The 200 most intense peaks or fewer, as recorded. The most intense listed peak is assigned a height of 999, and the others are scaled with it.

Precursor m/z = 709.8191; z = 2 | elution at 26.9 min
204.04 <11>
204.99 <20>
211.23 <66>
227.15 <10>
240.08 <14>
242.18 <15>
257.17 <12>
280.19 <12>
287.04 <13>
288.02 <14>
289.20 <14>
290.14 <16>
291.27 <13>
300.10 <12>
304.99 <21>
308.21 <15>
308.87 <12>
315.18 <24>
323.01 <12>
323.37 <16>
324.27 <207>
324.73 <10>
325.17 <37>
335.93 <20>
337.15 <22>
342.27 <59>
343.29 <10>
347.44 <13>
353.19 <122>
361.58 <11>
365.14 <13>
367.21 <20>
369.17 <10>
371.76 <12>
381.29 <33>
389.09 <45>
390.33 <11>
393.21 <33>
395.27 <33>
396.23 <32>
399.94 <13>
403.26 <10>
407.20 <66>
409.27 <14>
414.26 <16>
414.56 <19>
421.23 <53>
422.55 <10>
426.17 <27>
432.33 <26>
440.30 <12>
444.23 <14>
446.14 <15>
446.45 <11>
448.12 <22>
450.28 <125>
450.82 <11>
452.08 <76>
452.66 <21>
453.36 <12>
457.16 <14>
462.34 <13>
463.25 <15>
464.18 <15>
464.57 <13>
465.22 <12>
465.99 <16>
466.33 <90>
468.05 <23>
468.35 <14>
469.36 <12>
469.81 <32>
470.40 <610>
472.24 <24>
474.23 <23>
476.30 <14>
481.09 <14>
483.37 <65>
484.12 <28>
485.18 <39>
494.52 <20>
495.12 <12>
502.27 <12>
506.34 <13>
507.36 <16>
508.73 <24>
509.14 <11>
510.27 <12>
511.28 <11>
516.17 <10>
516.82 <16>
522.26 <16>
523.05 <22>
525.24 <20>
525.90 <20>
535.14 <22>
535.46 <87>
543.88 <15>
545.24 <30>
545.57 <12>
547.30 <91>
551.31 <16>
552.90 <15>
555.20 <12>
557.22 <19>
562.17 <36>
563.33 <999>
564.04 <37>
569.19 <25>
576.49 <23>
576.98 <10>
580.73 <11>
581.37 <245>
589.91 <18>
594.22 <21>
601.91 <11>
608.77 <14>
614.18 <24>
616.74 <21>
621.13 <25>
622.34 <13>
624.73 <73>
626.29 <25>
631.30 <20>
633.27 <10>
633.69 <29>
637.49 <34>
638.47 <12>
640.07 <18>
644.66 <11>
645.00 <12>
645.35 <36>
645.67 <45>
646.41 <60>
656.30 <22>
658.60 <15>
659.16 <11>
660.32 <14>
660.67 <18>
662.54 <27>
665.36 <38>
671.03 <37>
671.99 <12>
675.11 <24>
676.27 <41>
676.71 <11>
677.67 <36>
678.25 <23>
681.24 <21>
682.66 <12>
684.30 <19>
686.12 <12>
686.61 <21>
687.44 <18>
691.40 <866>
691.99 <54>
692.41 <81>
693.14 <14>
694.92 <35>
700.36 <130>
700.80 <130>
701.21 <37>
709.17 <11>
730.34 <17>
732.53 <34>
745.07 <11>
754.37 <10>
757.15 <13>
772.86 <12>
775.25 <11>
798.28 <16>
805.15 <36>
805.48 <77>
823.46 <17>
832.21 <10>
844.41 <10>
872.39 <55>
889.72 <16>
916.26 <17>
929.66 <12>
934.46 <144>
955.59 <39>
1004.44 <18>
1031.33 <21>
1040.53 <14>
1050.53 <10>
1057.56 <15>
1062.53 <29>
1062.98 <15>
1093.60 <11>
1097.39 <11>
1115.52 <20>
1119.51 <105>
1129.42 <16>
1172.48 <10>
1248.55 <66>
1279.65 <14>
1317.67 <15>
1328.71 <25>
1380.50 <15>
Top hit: VAEGGAEEEGTVDR (confidence 0.90)
Elemental formula: C56H91N17O26
Theoretical neutral mass: 1417.6321 Da
Precursor error: -6.0 ppm
Explained intensity: 10%
Backbone bonds with an ion: 7 of 13
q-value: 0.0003
Source protein: WW domain-containing protein (AB1Y20_006352, A0AB34J1M9)
Location: 271-284
Organism: Prymnesium parvum
Neutral mass: 1417.624 Da
Matched peaks: 547.30 y(5), 676.27 y(6), 805.48 y(7), 934.46 y(8), 1062.53 y(10), 1119.51 y(11), 1248.55 y(12), 485.18 b(6), 872.39 b(9), 472.24 y(4)-H2O, 700.80 precursor-H2O²⁺

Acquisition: organism=Prymnesium parvum. The digesting enzyme was trypsin. MS2 spectra: CID, acquired on Orbitrap Fusion. Low-resolution MS/MS; allow 0.5 m/z on fragment masses.